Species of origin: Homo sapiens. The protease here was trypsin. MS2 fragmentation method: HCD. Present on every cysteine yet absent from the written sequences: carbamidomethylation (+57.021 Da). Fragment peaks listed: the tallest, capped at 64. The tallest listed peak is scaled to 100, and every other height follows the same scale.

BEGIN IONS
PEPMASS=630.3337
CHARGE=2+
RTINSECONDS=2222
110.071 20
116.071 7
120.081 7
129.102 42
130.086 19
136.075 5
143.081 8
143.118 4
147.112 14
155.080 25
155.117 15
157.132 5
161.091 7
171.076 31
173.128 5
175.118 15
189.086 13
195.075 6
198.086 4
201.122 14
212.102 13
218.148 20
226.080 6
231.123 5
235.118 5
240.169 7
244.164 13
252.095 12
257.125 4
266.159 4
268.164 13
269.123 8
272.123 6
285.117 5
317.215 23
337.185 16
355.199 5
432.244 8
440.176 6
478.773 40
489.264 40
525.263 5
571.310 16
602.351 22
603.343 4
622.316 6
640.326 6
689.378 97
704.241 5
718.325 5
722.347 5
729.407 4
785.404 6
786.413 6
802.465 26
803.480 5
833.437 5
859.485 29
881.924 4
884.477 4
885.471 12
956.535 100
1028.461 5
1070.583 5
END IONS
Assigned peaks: 147.112 y1 +K, 218.148 y2 +A, 317.215 y3 +V, 432.244 y4 +D, 489.264 y5 +G, 602.351 y6 +I, 689.378 y7 +S, 802.465 y8 +I, 859.485 y9 +G, 956.535 y10 +P, 478.773 y10^2, 1070.583 y11 +N, 189.086 b2 +ST, 129.102 y1-18, 130.086 y1-17, 201.122 y2-17, 171.076 b2-18, 285.117 b3-18, 440.176 b5-17, 161.091 a2, 155.080 internal-PG, 212.102 internal-NP, 268.164 internal-PGI, 269.123 internal-NPG, 272.123 internal-GDV
Proposed sequence: STNPGISIGDVAK as its M+1 isotope - 90%
PTMs: none | Elemental formula: C53H91N15O20 | Monoisotopic mass: 1257.6565 Da | Bonds covered: 11 of 12 | From protein: High mobility group protein B3 (HMGB3, O15347) | Protein's organism: Homo sapiens